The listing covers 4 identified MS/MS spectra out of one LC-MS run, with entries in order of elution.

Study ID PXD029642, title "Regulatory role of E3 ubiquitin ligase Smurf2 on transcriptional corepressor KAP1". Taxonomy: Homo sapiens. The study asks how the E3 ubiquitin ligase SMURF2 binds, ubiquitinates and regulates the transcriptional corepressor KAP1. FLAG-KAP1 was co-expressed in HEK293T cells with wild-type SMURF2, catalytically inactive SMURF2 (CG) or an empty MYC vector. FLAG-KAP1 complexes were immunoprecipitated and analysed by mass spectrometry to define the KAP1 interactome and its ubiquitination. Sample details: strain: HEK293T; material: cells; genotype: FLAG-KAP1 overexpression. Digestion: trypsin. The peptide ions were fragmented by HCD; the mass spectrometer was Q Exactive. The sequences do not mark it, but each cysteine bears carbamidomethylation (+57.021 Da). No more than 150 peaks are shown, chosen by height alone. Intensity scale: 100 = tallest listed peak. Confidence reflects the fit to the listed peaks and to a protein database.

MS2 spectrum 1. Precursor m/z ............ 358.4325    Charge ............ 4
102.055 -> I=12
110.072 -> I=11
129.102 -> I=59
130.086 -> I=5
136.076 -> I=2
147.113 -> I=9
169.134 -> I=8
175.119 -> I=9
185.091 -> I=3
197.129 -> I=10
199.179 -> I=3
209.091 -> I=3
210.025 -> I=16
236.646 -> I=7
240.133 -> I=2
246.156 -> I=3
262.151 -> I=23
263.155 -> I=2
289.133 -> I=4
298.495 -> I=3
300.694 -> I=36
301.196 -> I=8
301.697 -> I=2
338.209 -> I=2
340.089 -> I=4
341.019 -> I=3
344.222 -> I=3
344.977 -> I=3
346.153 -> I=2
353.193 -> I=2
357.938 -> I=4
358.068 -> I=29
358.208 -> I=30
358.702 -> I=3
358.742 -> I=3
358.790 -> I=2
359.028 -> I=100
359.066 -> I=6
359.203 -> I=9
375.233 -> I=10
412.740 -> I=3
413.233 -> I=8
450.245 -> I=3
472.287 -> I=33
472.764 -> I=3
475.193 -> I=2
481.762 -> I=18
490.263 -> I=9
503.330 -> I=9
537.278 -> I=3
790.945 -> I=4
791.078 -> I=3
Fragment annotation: 175.119 = y1 | 262.151 = y2 | 375.233 = y3 | 472.287 = y4 | 236.646 = y4^2 | 300.694 = y5^2 | 289.133 = b2 | 346.153 = b3 | 475.193 = b4 | 412.740 = y7-18^2 | 413.233 = y7-17^2 | 102.055 = imm E | 263.155 = y2 iso1 | 301.196 = y5^2 iso1 | 301.697 = y5^2 iso2
Likeliest peptide: KCGENQNKPLSR
ID confidence: very likely, 90%
Elemental formula: C57H99N21O20S
Backbone bonds with an ion: 8 of 11
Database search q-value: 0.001
From protein: Zinc finger protein 484 (ZNF484, Q5JVG2)

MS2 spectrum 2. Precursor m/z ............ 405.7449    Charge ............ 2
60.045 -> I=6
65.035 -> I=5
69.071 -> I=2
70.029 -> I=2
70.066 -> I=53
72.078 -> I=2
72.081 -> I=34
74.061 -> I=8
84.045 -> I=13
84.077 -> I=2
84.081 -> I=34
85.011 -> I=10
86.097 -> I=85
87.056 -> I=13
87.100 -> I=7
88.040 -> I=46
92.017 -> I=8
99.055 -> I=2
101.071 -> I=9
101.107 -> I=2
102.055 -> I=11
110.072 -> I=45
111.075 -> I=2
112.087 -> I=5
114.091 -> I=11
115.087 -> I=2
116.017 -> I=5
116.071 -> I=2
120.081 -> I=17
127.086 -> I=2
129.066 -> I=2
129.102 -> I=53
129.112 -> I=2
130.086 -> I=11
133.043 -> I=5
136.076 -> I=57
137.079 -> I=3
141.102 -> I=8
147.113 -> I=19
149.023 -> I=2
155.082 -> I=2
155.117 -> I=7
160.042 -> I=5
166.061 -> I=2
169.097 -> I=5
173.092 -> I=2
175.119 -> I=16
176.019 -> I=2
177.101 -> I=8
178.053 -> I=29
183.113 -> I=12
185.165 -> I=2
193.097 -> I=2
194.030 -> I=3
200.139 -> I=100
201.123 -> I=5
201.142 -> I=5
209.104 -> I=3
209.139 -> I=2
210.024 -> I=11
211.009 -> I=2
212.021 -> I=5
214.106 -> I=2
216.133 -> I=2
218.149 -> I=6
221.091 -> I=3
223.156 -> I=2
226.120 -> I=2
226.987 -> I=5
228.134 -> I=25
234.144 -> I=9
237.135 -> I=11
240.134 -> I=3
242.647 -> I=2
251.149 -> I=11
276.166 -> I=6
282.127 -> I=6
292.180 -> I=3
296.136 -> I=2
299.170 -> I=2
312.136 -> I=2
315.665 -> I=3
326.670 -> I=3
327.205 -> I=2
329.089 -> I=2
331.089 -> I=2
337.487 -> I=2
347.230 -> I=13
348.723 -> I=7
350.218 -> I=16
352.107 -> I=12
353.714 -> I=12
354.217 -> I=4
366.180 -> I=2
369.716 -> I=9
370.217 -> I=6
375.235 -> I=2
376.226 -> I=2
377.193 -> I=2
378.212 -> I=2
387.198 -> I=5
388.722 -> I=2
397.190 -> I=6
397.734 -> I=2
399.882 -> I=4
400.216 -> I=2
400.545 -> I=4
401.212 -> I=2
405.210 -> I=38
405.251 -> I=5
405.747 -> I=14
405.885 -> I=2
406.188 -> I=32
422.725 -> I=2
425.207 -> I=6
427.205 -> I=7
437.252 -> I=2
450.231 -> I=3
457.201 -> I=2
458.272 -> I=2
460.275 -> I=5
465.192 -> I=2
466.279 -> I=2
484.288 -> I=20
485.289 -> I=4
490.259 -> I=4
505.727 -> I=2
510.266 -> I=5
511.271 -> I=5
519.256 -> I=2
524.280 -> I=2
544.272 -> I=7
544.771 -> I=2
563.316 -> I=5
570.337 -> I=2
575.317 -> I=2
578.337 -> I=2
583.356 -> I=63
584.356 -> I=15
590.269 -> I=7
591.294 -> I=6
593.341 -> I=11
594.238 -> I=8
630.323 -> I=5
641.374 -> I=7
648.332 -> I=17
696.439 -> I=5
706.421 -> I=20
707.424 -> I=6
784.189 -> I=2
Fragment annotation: 147.113 = y1 | 234.144 = y2 | 347.230 = y3 | 484.288 = y4 | 242.647 = y4^2 | 583.356 = y5 | 292.180 = y5^2 | 696.439 = y6 | 348.723 = y6^2 | 228.134 = b2 | 327.205 = b3 | 129.102 = y1-18 | 130.086 = y1-17 | 216.133 = y2-18 | 466.279 = y4-18 | 87.056 = a1 | 200.139 = a2 | 405.747 = prec^2 | 350.218 = internal-IVH | 437.252 = internal-VHLS | 60.045 = imm S | 72.081 = imm V | 84.081 = imm K-17 | 86.097 = imm L/I | 101.107 = imm K | 110.072 = imm H | 87.100 = imm L/I iso1 | 111.075 = imm H iso1 | 201.142 = a2 iso1 | 485.289 = y4 iso1 | 584.356 = y5 iso1
Likeliest peptide: NIVHLSK
ID confidence: near certain, 99%
Elemental formula: C36H63N11O10
Backbone bonds with an ion: 6 of 6
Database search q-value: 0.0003
From protein: Zinc finger protein 614 (ZNF614, Q8N883)

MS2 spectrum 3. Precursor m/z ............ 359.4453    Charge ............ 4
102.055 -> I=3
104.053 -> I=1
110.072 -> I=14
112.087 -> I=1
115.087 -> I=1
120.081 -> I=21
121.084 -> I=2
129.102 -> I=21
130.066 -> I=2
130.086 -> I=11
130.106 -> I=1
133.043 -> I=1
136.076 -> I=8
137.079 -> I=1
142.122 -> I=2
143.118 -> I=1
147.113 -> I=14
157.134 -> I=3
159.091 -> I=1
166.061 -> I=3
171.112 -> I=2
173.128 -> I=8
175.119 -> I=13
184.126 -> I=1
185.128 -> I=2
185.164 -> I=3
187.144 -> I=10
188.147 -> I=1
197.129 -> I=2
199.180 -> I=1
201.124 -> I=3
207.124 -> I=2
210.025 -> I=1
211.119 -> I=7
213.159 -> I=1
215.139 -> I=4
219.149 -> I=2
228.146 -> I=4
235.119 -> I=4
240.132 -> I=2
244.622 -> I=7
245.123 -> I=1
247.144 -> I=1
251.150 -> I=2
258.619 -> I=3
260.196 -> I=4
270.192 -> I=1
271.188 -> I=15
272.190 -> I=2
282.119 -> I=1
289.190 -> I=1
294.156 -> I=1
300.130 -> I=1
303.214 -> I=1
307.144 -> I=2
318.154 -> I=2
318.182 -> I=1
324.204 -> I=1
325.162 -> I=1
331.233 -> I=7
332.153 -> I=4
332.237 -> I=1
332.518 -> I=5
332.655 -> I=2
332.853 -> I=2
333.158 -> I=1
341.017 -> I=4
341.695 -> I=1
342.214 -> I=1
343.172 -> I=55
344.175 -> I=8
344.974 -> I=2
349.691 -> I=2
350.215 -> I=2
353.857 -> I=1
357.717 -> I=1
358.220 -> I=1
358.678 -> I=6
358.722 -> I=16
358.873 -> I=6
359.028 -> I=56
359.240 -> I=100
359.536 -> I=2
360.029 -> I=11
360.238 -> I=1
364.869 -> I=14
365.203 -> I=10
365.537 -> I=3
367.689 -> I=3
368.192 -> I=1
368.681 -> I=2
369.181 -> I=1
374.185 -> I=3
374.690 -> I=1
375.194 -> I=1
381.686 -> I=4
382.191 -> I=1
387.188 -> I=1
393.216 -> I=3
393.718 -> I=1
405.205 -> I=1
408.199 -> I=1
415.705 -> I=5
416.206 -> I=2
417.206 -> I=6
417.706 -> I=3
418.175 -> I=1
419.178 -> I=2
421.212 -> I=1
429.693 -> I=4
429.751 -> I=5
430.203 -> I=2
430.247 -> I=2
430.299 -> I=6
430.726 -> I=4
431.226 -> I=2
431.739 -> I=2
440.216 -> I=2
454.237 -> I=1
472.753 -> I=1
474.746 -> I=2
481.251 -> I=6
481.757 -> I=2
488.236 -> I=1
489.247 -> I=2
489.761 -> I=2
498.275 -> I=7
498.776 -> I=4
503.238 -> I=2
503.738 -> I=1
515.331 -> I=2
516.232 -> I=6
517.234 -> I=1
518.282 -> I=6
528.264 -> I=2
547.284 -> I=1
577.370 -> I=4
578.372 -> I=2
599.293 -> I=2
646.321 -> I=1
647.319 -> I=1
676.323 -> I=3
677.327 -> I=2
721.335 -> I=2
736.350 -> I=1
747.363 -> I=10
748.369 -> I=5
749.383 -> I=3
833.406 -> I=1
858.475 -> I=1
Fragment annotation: 147.113 = y1 | 260.196 = y2 | 331.233 = y3 | 430.299 = y4 | 577.370 = y5 | 289.190 = y5^2 | 357.717 = y6^2 | 858.475 = y8 | 429.751 = y8^2 | 498.275 = y9^2 | 332.518 = y9^3 | 364.869 = y10^3 | 228.146 = b2 | 343.172 = b3 | 721.335 = b7 | 503.238 = b9^2 | 129.102 = y1-18 | 130.086 = y1-17 | 489.761 = y9-17^2 | 211.119 = b2-17 | 325.162 = b3-18 | 143.118 = internal-VA-28 | 157.134 = internal-AL-28 | 171.112 = internal-VA | 185.128 = internal-AL | 207.124 = internal-PH-28 | 219.149 = internal-FV-28 | 235.119 = internal-PH | 247.144 = internal-FV | 282.119 = internal-HSG | 318.182 = internal-FVA | 419.178 = internal-HSGH | 516.232 = internal-PHSGH | 110.072 = imm H | 112.087 = imm R-17 | 120.081 = imm F | 121.084 = imm F iso1 | 130.106 = y1-18 iso1 | 332.237 = y3 iso1 | 332.853 = y9^3 iso1 | 344.175 = b3 iso1 | 358.220 = y6^2 iso1 | 365.203 = y10^3 iso1 | 365.537 = y10^3 iso2 | 498.776 = y9^2 iso1 | 503.738 = b9^2 iso1 | 517.234 = internal-PHSGH iso1 | 578.372 = y5 iso1
Likeliest peptide: ARDPHSGHFVALK
ID confidence: near certain, 99%
Elemental formula: C64H99N21O17
Backbone bonds with an ion: 10 of 12
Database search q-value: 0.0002
From protein: Cyclin-dependent kinase 4 (CDK4, P11802)

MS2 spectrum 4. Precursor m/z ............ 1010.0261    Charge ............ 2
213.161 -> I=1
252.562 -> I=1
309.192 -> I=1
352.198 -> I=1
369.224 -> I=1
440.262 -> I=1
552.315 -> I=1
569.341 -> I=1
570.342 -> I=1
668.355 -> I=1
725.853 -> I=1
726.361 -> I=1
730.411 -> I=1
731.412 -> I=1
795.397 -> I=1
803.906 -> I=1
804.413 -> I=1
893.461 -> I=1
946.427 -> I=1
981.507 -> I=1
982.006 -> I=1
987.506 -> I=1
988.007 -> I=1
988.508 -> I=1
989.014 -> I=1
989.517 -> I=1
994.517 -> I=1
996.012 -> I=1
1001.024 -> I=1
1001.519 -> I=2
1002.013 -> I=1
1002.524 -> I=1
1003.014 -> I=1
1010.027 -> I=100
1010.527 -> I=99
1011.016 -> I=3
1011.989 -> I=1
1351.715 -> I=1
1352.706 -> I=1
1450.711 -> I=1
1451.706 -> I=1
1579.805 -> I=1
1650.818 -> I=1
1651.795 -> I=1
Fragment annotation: 369.224 = y3 | 440.262 = y4 | 668.355 = y6 | 893.461 = y9 | 994.517 = y10 | 1450.711 = y15 | 725.853 = y15^2 | 803.906 = y16^2 | 213.161 = b2 | 569.341 = b5 | 1351.715 = b14 | 1579.805 = b16 | 1650.818 = b17 | 352.198 = y3-17 | 795.397 = y16-17^2 | 552.315 = b5-17 | 1001.024 = prec-18^2 | 1001.519 = prec-17^2 | 1010.027 = prec^2 | 570.342 = b5 iso1 | 726.361 = y15^2 iso1 | 804.413 = y16^2 iso1 | 1002.013 = prec-17^2 iso1 | 1010.527 = prec^2 iso1 | 1451.706 = y15 iso1
Likeliest peptide: IVAERPGTNSTGPAPMAPPR
ID confidence: very likely, 90%
Elemental formula: C86H143N27O27S
Backbone bonds with an ion: 8 of 19
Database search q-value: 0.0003
From protein: Transcription intermediary factor 1-beta (TRIM28, Q13263)